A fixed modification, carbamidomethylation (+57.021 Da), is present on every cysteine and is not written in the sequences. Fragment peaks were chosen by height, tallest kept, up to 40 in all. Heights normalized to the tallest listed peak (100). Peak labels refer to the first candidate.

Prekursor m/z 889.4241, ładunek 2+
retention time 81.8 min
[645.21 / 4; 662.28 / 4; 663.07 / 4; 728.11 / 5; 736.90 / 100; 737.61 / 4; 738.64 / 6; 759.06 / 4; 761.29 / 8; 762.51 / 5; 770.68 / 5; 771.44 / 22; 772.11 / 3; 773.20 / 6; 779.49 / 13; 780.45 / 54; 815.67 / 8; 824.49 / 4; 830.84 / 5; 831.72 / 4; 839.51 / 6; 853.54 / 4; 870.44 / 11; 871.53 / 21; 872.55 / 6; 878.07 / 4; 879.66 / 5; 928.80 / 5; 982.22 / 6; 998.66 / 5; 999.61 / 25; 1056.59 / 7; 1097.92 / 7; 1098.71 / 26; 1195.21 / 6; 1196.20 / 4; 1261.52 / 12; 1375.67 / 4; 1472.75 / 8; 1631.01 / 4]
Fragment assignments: 738.64 is y6, 839.51 is y7, 999.61 is y8, 1098.71 is y9, 1261.52 is y10, 1375.67 is y11, 1472.75 is y12, 736.90 is y12^2+, 780.45 is y13^2+, 1631.01 is y14, 779.49 is b7, 771.44 is y13-H2O^2+, 662.28 is b6-H2O, 761.29 is b7-H2O
Peptide call: FASPNYVCTDEDILK(+6.02) (high)
Molecular formula: C72[13C]6H118N18O27S | Calculated monoisotopic mass: 1776.8336 Da | Precursor mass error: +0.0 ppm | Backbone bonds with an ion: 9 of 14 | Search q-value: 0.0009 | Organism: Saccharomyces cerevisiae | Observed mass: 1776.834 Da

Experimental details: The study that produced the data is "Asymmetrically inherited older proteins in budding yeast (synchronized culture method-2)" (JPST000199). The sample under study is from Saccharomyces cerevisiae. Sample conditions: run type: fraction series; material: mother cells; time: one synchronized cell cycle from virgin G1 cells; fraction: 3. The peptides result from digestion with trypsin. Data were collected on LTQ Orbitrap. Expect fragment mass errors of up to 0.5 m/z.